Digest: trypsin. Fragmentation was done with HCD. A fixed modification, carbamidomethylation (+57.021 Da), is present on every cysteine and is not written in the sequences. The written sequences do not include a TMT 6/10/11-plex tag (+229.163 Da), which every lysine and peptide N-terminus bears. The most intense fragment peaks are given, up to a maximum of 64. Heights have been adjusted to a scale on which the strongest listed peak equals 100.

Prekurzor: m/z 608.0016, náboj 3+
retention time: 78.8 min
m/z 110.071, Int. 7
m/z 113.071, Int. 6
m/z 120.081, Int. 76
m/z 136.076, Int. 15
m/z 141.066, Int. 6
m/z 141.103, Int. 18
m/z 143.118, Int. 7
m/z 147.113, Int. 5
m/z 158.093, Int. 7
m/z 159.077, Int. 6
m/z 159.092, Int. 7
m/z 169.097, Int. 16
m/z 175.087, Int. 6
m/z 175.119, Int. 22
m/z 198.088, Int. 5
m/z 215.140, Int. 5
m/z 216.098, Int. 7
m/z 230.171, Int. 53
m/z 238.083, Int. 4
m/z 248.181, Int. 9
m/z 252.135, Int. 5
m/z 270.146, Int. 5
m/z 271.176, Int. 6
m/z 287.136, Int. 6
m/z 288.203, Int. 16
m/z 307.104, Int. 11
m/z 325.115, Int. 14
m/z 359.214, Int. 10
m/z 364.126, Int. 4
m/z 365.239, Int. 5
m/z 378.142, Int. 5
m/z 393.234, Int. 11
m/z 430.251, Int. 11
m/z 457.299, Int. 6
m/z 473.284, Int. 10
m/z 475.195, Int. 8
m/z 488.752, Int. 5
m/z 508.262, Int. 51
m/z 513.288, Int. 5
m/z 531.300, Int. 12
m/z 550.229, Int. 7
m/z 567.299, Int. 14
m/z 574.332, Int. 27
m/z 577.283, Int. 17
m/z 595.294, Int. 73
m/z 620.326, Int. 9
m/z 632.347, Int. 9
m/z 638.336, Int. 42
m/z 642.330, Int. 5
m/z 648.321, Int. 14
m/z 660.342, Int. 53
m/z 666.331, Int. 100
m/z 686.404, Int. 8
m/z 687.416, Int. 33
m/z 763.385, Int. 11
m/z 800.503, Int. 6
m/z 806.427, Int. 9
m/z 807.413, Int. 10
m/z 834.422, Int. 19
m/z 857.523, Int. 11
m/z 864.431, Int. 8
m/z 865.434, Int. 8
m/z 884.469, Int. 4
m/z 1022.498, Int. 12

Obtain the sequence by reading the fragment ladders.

The uncharged mass of the precursor at m/z 608.0016 (3+) is 1820.983 Da.

The y ladder begins at 19.018 (water plus a proton) and is read from the C-terminus:
y1 175.119: +156.101 = R
y2 288.203: +113.084 = L/I
y4 473.284: +185.081 = a mass that would fit A + N, or G + Q
y5 574.332: +101.048 = T
y6 687.416: +113.084 = L/I
y7 800.503: +113.087 = L/I
y8 857.523: +57.020 = G
From the last y ion up to MH+: 964.47 = a stretch that the mass alone does not identify

b ladder as read from the N-terminus, with a proton (1.007) as the base:
b1 359.214: +358.207 = E with the terminal +229.16
b2 430.251: +71.037 = A
b3 531.300: +101.049 = T
b4 660.342: +129.042 = E
b5 807.413: +147.071 = F
b6 864.431: +57.018 = G
b8 1022.498: +158.067 = a mass that would fit A + S, or G + T

Between the cleavages of b 864.431 and y 857.523, by the precursor mass: 101.04 = T

Sequence with mass gaps: EATEFGTGLLT[185.081]LR. L = Leu or Ile.

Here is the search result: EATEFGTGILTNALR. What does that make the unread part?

185.081: NA, 185.080 by calculation
Calculated mass 1820.984 Da; observed 1820.983 Da.

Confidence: 99%
Peak labels:
175.12 y1
288.20 y2
473.28 y4
574.33 y5
687.42 y6
800.50 y7
857.52 y8
359.21 b1
430.25 b2
531.30 b3
660.34 b4
807.41 b5
864.43 b6
1022.50 b8
158.09 y1-17
271.18 y2-17
513.29 b3-18
642.33 b4-18
632.35 a4
198.09 internal GTG-18
216.10 internal GTG
287.14 internal TNA
120.08 imm(F)
230.17 intact tag
865.43 b6 isotope